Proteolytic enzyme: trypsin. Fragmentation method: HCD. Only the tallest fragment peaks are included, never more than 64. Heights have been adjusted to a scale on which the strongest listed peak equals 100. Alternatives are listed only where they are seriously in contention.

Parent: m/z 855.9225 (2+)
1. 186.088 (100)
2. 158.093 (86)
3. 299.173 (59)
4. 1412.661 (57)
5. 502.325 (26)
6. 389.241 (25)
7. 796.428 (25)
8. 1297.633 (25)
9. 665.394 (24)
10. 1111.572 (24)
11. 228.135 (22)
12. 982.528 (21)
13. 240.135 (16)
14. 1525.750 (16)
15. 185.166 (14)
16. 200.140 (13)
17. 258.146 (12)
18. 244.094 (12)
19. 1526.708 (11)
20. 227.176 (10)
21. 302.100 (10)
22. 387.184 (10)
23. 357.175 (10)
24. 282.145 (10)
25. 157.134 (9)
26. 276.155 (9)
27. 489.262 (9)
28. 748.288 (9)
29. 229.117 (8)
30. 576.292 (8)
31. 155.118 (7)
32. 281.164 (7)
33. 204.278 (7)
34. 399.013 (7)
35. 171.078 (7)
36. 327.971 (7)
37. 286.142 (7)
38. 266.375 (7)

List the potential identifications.
#1 NAIDGEESVMYLLEK [confident, 99%]

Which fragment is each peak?
a2 158.093; b2 186.088; int LL 227.176; int ID 229.117; y2-H2O 258.146; y2 276.155; b3-H2O 281.164; b3-NH3 282.145; int IDG 286.142; b3 299.173; int DGE 302.100; int AIDG 357.175; y3 389.241; y4 502.325; y5 665.394; y6 796.428; y8 982.528; y9 1111.572; y11 1297.633; y12 1412.661; y13 1525.750